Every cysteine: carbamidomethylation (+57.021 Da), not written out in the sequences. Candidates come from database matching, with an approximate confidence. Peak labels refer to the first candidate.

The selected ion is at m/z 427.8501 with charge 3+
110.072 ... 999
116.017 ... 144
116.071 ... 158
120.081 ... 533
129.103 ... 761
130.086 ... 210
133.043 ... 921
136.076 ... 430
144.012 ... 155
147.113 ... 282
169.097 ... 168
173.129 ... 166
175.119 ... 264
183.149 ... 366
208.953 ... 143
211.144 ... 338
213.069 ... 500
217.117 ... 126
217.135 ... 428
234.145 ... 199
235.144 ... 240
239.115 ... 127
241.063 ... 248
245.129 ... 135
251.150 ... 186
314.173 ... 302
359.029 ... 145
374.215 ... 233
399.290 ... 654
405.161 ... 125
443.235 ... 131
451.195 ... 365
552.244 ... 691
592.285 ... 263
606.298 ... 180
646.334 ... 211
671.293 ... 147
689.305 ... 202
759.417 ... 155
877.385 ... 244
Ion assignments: y1 +K (147.113), y2 +S (234.145), y4 +GC (451.195), y5 +T (552.244), y6 +H (689.305), y8 +ST (877.385), b3 +CPF (405.161), y1-H2O (129.103), y1-NH3 (130.086), y2-NH3 (217.117), y6-H2O (671.293), a1 (133.043), internal PF-CO (217.135), internal TH (239.115), internal PF (245.129), imm(H) (110.072), imm(F) (120.081)
Ranking:
#1 CPFSTHTGCSK [0.99]
Elemental formula: C52H80N16O18S2 | Theoretical neutral mass: 1280.5278 Da | Precursor error: +0.5 ppm | Species: Homo sapiens | Observed mass: 1280.528 Da

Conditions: Species sampled: Homo sapiens. Digestion of the proteins employed trypsin. The data were collected using HCD fragmentation.